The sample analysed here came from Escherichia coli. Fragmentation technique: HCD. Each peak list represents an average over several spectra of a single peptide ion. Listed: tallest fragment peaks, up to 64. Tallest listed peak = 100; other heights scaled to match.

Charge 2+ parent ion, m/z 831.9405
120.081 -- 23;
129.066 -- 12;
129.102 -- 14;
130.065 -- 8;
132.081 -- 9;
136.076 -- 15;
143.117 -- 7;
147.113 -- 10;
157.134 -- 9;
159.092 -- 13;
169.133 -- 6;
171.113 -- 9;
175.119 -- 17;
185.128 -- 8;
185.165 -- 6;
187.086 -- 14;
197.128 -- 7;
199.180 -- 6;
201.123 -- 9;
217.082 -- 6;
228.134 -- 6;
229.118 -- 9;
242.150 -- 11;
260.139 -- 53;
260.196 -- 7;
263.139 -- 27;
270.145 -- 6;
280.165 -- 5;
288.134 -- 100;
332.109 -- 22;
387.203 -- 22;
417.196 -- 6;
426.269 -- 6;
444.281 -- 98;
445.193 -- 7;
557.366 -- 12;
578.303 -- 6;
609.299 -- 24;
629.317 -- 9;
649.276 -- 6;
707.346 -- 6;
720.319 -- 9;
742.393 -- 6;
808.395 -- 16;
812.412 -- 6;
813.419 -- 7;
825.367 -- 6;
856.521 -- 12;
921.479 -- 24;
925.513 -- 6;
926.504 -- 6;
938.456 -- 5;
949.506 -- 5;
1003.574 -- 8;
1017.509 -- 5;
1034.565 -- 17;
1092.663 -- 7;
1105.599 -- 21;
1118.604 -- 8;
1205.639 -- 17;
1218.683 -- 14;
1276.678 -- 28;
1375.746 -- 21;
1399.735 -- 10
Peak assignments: 120.081 imm F, 129.102 y1-H2O, 143.117 int VA-CO, 147.113 y1, 157.134 int AL-CO, 159.092 imm W, 171.113 int VA, 185.128 int AL, 201.123 int SL, 260.139 a2, 260.196 y2, 288.134 b2, 387.203 b3, 426.269 y4-H2O, 444.281 y4, 557.366 y5, 856.521 y8, 1003.574 y9, 1118.604 y10, 1205.639 y11, 1276.678 y12, 1375.746 y13
Possible peptides:
- TWVASDFDALIPSLK (confident)
PTMs: none
Chemical formula: C78H119N17O23
Cleavages seen: 10 of 14
Source protein: Lysine/arginine/ornithine-binding periplasmic protein (argT, P09551)
Position in protein: 68-82
Residues the ladder does not order: T1-W2, D8-L10, P12-S13